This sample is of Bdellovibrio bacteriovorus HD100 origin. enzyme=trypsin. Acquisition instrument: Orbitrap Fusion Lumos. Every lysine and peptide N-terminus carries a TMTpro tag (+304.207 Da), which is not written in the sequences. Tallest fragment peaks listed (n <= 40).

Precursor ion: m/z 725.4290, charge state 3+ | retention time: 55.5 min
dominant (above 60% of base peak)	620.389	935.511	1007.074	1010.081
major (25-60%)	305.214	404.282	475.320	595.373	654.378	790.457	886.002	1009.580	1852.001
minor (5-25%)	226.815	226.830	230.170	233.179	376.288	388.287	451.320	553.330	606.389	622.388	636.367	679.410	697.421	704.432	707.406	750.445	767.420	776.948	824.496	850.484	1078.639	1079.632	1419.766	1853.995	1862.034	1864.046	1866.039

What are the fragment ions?
y1	451.320
y3	595.373
y5	767.420
y7	935.511
y11²⁺	776.948
y12²⁺	850.484
y13²⁺	886.002
b1	404.282
b2	475.320
b3	622.388
b4	679.410
b5	750.445
b7²⁺	620.389
b9²⁺	704.432
b11²⁺	790.457
a1	376.288
cleaved tag	305.214

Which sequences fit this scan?
VAFGAGKPAGDGSK
Confidence in the match: 0.99